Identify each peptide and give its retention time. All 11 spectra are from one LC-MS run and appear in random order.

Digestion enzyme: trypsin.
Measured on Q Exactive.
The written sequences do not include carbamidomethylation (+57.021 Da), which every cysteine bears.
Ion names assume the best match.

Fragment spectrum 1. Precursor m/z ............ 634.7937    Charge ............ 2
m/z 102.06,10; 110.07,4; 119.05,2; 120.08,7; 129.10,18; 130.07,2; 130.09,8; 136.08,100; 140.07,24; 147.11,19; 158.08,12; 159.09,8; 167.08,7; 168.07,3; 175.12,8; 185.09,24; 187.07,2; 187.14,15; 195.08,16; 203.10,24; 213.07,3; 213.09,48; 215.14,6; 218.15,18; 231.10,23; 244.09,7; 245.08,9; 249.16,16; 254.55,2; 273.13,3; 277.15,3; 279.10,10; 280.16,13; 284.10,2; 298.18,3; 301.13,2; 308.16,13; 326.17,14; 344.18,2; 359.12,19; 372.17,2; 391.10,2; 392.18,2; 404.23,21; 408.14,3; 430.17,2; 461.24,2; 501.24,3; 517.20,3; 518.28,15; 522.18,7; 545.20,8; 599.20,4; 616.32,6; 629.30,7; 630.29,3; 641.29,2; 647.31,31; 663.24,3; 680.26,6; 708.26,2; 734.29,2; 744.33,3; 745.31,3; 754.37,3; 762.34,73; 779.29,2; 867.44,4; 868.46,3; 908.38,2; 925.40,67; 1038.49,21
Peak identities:
102.06,a1
129.10,y1-H2O
130.09,y1-NH3
136.08,immonium Y
147.11,y1
159.09,immonium W
187.14,int TL-CO
203.10,a2
213.09,b2-H2O
215.14,int TL
218.15,y2
231.10,b2
244.09,int EN
245.08,int DE
249.16,int LY-CO
273.13,int NW-CO
277.15,int LY
279.10,int YD
301.13,int NW
326.17,b3-H2O
344.18,b3
359.12,int DEN
372.17,int NWA
392.18,int LYD
404.23,y3
408.14,int YDE
430.17,int ENW
501.24,y4-NH3
518.28,y4
522.18,int YDEN
545.20,int DENW
629.30,y5-H2O
630.29,y5-NH3
647.31,y5
744.33,y6-H2O
745.31,y6-NH3
762.34,y6
908.38,y7-NH3
925.40,y7
1038.49,y8
Candidate: ETLYDENWAK (confidence 0.99)
Eluted at 90.4 min

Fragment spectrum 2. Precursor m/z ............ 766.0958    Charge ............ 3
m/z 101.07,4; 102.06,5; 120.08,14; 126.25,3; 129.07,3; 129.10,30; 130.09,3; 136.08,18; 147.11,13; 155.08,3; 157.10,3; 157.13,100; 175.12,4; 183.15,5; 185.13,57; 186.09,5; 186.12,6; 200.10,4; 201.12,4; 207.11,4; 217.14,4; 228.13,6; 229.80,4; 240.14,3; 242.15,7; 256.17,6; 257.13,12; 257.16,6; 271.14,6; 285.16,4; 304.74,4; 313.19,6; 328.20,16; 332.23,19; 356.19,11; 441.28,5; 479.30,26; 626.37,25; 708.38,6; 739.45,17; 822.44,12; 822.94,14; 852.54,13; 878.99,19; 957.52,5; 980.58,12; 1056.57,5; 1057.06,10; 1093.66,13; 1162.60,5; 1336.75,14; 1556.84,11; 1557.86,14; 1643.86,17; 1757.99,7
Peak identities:
101.07,immonium Q
120.08,immonium F
129.07,int AG
129.10,y1-H2O
130.09,y1-NH3
136.08,immonium Y
147.11,y1
157.10,int GV
157.13,a2
185.13,b2
186.09,int GAG
186.12,int GK
200.10,int AGA
201.12,int LS
228.13,int AGV
242.15,int QL
256.17,b3
257.13,int AGAG
285.16,int GAGV
313.19,b4
332.23,y3
479.30,y4
626.37,y5
739.45,y6
822.44,y14²⁺
822.94,y14²⁺ isotope
852.54,y7
878.99,y15²⁺
980.58,y8
1056.57,y20²⁺
1093.66,y9
1336.75,y11
1556.84,y13
1643.86,y14
Candidate: AIAGAGVLSGYDQLQILFFGKK (confidence 0.99)
Eluted at 211.6 min

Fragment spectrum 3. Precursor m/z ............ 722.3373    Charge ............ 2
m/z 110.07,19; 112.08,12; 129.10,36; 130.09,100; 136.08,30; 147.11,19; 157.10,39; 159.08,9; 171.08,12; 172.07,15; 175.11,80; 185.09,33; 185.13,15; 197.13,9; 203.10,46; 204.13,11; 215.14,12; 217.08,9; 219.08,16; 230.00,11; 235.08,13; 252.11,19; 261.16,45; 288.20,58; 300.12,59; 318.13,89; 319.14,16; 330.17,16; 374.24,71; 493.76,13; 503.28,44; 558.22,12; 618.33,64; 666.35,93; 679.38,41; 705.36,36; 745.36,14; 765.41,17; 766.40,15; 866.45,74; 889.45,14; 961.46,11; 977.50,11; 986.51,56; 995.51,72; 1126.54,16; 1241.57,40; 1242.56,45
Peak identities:
129.10,y1-H2O
130.09,y1-NH3
136.08,immonium Y
147.11,y1
175.11,a2
185.09,b2-H2O
203.10,b2
204.13,y2
217.08,int TD
261.16,y3
300.12,b3-H2O
318.13,b3
330.17,int ETV
374.24,y4
503.28,y5
666.35,y6
765.41,y7
866.45,y8
977.50,y9-H2O
995.51,y9
1126.54,y10
1241.57,y11
1242.56,y11 isotope
Candidate: TTDMETVYELGGK (confidence 0.99)
Eluted at 100.3 min

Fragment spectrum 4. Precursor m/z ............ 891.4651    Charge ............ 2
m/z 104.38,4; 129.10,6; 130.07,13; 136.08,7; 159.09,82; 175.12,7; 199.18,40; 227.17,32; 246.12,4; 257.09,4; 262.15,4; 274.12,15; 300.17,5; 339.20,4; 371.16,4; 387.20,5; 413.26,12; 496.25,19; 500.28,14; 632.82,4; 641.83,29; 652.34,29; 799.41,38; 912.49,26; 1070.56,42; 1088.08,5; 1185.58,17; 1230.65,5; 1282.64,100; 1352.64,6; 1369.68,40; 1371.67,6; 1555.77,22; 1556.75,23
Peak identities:
136.08,immonium Y
159.09,immonium W
175.12,y1
199.18,a2
227.17,b2
246.12,int WS-CO
262.15,y2
274.12,int WS
300.17,int IW
371.16,int PDGT
387.20,int IWS
413.26,b3
496.25,y4
500.28,b4
632.82,y12-H2O²⁺
641.83,y12²⁺
652.34,y6
799.41,y7
912.49,y8
1070.56,y10
1185.58,y11
1282.64,y12
1352.64,y13-NH3
1369.68,y13
1555.77,y14
Candidate: IIWSPDGTLFGVAYSR (confidence 0.99)
Eluted at 179.1 min

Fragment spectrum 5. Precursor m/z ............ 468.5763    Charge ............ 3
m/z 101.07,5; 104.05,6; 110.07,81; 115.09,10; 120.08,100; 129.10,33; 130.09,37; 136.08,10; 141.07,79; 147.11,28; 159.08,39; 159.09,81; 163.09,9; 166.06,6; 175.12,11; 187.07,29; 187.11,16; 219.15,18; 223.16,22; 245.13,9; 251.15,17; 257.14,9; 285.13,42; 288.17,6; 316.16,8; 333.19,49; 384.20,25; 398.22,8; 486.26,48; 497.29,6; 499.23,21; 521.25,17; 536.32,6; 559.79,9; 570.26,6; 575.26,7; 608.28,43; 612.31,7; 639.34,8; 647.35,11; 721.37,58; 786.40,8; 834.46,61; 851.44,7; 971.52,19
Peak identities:
104.05,immonium M
110.07,immonium H
120.08,immonium F
129.10,y1-H2O
130.09,y1-NH3
147.11,y1
159.08,a2
159.09,immonium W
187.07,b2
223.16,int HI-CO
251.15,int HI
257.14,int FH-CO
285.13,int FH
316.16,y2-NH3
333.19,y2
384.20,int VFH
486.26,y8²⁺
499.23,int DVFH
521.25,y4
559.79,y9²⁺
570.26,b5
608.28,y5
721.37,y6
834.46,y7
971.52,y8
Candidate: ADVFHILSGMWK (confidence 0.99)
Eluted at 189.0 min

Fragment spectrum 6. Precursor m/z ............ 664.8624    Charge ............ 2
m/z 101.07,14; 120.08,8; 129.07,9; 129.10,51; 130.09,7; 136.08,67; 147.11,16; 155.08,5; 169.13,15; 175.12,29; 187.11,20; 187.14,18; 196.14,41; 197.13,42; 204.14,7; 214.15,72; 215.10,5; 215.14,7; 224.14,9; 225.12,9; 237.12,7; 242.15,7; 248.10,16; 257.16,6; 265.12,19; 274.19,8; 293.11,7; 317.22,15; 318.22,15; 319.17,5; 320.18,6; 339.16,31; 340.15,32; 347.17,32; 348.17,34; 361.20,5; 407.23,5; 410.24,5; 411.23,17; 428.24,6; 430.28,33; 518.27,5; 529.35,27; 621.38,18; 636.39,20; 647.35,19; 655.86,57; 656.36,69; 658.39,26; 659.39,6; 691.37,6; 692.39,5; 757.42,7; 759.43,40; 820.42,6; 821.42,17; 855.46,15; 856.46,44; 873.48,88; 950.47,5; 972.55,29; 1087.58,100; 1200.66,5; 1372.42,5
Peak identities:
101.07,a1
175.12,y1
187.11,int DV-CO
214.15,a2
215.10,int DV
224.14,b2-H2O
225.12,b2-NH3
242.15,b2
257.16,y2-NH3
274.19,y2
339.16,b3-H2O
340.15,b3-NH3
428.24,y8-H2O²⁺
430.28,y4
529.35,y5
655.86,prec-H2O²⁺
656.36,prec-H2O²⁺ isotope
658.39,y6
759.43,y7
856.46,y8-NH3
873.48,y8
972.55,y9
1087.58,y10
1200.66,y11
Candidate: QIDVNTEVGVVR (confidence 0.99)
Eluted at 85.1 min

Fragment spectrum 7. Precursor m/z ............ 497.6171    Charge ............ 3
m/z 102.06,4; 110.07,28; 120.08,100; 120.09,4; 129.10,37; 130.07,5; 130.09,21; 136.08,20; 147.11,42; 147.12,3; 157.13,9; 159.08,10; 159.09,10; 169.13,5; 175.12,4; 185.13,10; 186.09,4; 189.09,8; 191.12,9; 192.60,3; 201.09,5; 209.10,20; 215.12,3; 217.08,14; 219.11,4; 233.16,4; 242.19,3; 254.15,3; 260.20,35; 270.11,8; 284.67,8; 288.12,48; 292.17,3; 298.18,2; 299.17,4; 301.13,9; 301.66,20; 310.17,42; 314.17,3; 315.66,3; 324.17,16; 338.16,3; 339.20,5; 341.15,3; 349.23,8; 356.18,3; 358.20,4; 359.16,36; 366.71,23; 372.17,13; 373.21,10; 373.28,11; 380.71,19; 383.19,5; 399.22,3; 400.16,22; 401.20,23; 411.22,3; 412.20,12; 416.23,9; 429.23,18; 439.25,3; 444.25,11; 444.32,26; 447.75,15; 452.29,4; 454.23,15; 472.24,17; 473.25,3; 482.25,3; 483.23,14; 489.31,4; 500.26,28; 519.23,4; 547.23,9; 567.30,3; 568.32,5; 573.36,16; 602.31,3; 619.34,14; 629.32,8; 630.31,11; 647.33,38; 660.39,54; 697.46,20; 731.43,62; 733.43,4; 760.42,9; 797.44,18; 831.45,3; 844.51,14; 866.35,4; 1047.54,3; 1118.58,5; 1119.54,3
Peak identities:
102.06,immonium E
110.07,immonium H
120.08,immonium F
129.10,y1-H2O
130.09,y1-NH3
136.08,immonium Y
147.11,y1
157.13,int LA-CO
159.08,int AS
185.13,int LA
189.09,int SE-CO
191.12,int AF-CO
201.09,int EA
209.10,int HA
215.12,b3²⁺
217.08,int SE
219.11,int AF
242.19,y2-H2O
260.20,y2
270.11,int ASE-H2O
288.12,int ASE
292.17,b2
301.13,int YH
314.17,int EAI
315.66,b5-NH3²⁺
324.17,b5²⁺
359.16,int ASEA
372.17,int YHA
373.28,y3
380.71,b6²⁺
401.20,int LASE
411.22,b3-H2O
412.20,b3-NH3
416.23,b7²⁺
429.23,b3
444.32,y4
482.25,b4-H2O
483.23,b4-NH3
500.26,b4
519.23,int YHAF
573.36,y5
619.34,a5
629.32,b5-H2O
630.31,b5-NH3
647.33,b5
660.39,y6
731.43,y7
760.42,b6
831.45,b7
844.51,y8
1047.54,b9
1118.58,b10
Candidate: KYHAFLASEAIIK (confidence 0.99)
Eluted at 86.5 min

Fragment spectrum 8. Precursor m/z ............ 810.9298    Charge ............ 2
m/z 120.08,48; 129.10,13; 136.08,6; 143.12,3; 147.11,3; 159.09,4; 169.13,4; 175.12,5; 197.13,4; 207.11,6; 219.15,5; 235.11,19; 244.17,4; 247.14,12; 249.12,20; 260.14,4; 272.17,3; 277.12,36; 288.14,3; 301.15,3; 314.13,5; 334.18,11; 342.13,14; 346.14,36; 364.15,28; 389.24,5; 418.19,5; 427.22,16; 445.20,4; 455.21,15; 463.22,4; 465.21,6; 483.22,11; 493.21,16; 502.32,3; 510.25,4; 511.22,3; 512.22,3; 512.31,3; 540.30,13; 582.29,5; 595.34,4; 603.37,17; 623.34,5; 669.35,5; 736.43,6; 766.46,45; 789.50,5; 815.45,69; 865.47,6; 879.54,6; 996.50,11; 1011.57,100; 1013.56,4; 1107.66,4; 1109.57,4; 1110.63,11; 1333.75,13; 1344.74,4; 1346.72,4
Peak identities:
120.08,immonium F
129.10,y1-H2O
147.11,y1
169.13,int VP-CO
197.13,int VP
207.11,int SF-CO
219.15,int FV-CO
235.11,int SF
247.14,int FV
249.12,a2
277.12,b2
314.13,int PDT
334.18,int SFV
346.14,b3-H2O
364.15,b3
389.24,y3
427.22,int PDTL
463.22,int ESFV
483.22,a4
493.21,b4-H2O
502.32,y4
510.25,int PVPDT
511.22,b4
540.30,int PDTLL
603.37,y5
623.34,int PVPDTL
669.35,int PDTLLE
815.45,y7
1011.57,y9
1110.63,y10
1344.74,y12
Candidate: FESFVPVPDTLLEK (confidence 0.99)
Eluted at 166.1 min

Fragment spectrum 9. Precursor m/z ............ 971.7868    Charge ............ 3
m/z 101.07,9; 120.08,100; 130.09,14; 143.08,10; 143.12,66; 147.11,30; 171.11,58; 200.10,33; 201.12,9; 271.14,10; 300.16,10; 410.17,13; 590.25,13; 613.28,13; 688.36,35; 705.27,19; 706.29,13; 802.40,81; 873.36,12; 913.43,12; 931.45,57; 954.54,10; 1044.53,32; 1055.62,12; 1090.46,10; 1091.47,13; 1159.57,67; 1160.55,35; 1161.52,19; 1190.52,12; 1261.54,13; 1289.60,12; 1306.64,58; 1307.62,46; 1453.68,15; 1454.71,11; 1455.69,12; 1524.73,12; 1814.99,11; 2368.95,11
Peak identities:
101.07,immonium Q
120.08,immonium F
130.09,y1-NH3
143.12,a2
147.11,y1
171.11,b2
200.10,int AQ
271.14,int AQA
300.16,b3
410.17,int FFD
590.25,int PSEFE
613.28,b6
688.36,y6
705.27,int PSEFED
802.40,y7
913.43,y8-H2O
931.45,y8
1044.53,y9
1091.47,b10
1159.57,y10
1190.52,b11
1261.54,b12
1289.60,y11-NH3
1306.64,y11
1307.62,y23²⁺
1453.68,y12
1524.73,y13
Candidate: GLEPSEFEDSVAQAFFDLENGNQELK (confidence 0.99)
Eluted at 241.3 min

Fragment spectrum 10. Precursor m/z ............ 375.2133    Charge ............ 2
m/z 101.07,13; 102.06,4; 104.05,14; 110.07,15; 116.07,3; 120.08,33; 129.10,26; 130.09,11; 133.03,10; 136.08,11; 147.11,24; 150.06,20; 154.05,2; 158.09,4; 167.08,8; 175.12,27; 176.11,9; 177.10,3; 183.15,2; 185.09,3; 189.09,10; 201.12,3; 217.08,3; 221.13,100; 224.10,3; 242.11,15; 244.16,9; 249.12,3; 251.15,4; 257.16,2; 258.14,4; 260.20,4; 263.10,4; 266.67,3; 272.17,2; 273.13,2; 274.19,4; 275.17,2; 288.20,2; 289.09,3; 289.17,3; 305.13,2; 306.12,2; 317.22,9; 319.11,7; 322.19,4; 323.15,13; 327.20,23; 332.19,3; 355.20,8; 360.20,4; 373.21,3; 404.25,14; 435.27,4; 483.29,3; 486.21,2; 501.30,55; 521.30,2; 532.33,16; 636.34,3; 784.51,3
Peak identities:
120.08,immonium F
129.10,y1-H2O
130.09,y1-NH3
147.11,y1
167.08,int PS-H2O
185.09,int PS
221.13,a2
224.10,int PSG-H2O
242.11,int PSG
249.12,b2
251.15,y5²⁺
258.14,int SGI
260.20,y2
317.22,y3
355.20,int PSGI
404.25,y4
483.29,y5-H2O
501.30,y5
Candidate: TFPSGIK (confidence 0.95)
Eluted at 50.6 min

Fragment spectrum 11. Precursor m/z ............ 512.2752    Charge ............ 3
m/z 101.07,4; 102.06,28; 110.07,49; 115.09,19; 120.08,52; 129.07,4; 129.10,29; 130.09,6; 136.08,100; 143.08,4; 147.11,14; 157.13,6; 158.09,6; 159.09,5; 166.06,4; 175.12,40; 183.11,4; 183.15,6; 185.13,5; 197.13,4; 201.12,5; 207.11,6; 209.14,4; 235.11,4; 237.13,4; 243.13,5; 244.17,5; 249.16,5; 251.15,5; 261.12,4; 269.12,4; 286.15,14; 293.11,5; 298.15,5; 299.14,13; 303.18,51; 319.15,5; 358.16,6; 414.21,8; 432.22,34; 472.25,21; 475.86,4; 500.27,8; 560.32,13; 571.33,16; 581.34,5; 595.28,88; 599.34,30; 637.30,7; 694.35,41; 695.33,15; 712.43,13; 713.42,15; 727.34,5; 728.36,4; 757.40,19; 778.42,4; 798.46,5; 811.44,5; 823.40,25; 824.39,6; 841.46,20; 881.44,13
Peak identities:
101.07,immonium Q
102.06,immonium E
136.08,immonium Y
158.09,y1-NH3
175.12,y1
243.13,int LE
286.15,y2-NH3
293.11,int YE
298.15,y4²⁺
303.18,y2
358.16,int EEV
414.21,y3-H2O
432.22,y3
500.27,b4
581.34,b5-H2O
595.28,y4
599.34,b5
694.35,y5
712.43,b6
823.40,y6
841.46,b7
Candidate: KLEEVLEVYEQR (confidence 0.99)
Eluted at 105.3 min